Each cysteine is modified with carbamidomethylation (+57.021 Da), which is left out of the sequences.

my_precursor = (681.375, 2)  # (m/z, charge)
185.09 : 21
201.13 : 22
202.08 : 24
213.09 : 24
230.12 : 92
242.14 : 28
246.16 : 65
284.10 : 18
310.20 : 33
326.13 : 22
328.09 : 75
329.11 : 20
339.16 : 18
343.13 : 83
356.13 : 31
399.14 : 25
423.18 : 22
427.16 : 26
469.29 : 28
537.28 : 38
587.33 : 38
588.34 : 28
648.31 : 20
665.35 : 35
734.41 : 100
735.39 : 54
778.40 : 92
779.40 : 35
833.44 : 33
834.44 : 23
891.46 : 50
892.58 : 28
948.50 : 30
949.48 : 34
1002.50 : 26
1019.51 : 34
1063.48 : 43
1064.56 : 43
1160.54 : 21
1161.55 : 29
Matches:
1. NDLQILQNLYK [very high, 99%]
Formula: C61H100N16O19; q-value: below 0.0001; From protein: AAA+ ATPase domain-containing protein (Tery_4062, Q10XF0); Residues: 109-119; Protein's organism: Trichodesmium erythraeum; Stretches of unproven order: N1-D2, Y10-K11
Ion assignments: 310.20: y2; 423.18: y3; 537.28: y4; 665.35: y5; 778.40: y6; 891.46: y7; 1019.51: y8; 230.12: b2; 343.13: b3; 648.31: y5-NH3; 1002.50: y8-NH3; 213.09: b2-NH3; 326.13: b3-NH3; 202.08: a2; 779.40: y6 iso1; 892.58: y7 iso1

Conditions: The biological material was derived from Trichodesmium erythraeum IMS101. The sample: strain: IMS101. Proteins were subjected to digestion with trypsin. MS used: Orbitrap Fusion. Fragment tolerance: 0.5 m/z.